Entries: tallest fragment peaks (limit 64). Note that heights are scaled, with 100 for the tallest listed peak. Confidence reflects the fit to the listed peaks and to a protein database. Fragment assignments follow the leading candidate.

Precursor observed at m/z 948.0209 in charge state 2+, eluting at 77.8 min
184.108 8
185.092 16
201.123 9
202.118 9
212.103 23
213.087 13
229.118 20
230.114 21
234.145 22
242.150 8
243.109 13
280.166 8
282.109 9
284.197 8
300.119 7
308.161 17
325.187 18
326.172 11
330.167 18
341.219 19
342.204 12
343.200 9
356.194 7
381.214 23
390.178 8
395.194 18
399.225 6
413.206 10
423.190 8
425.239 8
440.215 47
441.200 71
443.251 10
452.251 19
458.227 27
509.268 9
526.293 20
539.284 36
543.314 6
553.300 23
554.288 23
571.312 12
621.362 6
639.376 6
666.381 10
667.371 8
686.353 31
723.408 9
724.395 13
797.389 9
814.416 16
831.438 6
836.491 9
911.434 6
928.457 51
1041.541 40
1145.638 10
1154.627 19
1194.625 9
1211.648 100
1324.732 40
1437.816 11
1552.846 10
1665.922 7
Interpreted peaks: int LD-CO 201.123, a2 202.118, b2-H2O 212.103, b2-NH3 213.087, int LD 229.118, b2 230.114, y2 234.145, int NQ 243.109, int LLG 284.197, b3-H2O 325.187, b3-NH3 326.172, int TLD 330.167, int LIN 341.219, int LDL 342.204, b3 343.200, int INQ 356.194, y3 381.214, int NQF 390.178, int DLLG 399.225, b4-H2O 440.215, b4-NH3 441.200, int TLDL 443.251, y4 452.251, b4 458.227, y5 539.284, a5 543.314, b5-H2O 553.300, b5-NH3 554.288, b5 571.312, b6-H2O 666.381, b6-NH3 667.371, y6 686.353, b7-H2O 723.408, b7-NH3 724.395, y7-NH3 797.389, y7 814.416, b8-H2O 836.491, y8-NH3 911.434, y8 928.457, y9 1041.541, y10 1154.627, y11-NH3 1194.625, y11 1211.648, y12 1324.732, y13 1437.816, y14 1552.846, y15 1665.922
Shortlist:
  QTLDLLGLINQFSAFSK	0.99
Modifications: none; Formula: C87H139N21O26; Error: +3.8 ppm; Backbone bonds with an ion: 14 of 16; Source protein: G-protein coupled receptor 37-like 1 (GPR37L1, A0A6J2EBT0); Protein's organism: Zalophus californianus; Order not shown by the fragments: Q1-T2, S16-K17

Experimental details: organism=Zalophus californianus. Recorded for this sample: material: cerebrospinal fluid; setting: stranded animals in rehabilitation, collected post-mortem. Digestion enzyme: trypsin. Instrument of acquisition: Orbitrap Fusion Lumos.